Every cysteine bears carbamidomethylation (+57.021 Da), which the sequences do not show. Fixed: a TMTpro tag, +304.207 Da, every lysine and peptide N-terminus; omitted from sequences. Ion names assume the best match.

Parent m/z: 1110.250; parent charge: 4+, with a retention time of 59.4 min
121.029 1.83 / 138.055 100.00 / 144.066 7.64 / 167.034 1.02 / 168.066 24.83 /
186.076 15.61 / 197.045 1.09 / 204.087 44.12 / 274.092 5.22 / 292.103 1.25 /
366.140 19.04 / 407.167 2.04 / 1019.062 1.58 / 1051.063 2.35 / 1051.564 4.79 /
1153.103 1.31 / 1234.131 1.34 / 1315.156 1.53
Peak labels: nothing assigned
Possible sequences: unknown
Precursor neutral mass: 4436.971 Da

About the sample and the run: The sample material stems from Homo sapiens. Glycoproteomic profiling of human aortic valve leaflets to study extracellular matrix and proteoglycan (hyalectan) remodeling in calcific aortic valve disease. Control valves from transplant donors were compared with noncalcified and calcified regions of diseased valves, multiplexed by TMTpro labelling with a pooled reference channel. Sample details: material: aortic valve leaflet; extract: guanidine HCl extract, glycopeptide enriched (HILIC-Z); multiplexed groups: control valve, noncalcified and calcified regions of diseased valve, pooled reference. The protease used was trypsin. MS instrument: Orbitrap Ascend | fragmentation: HCD.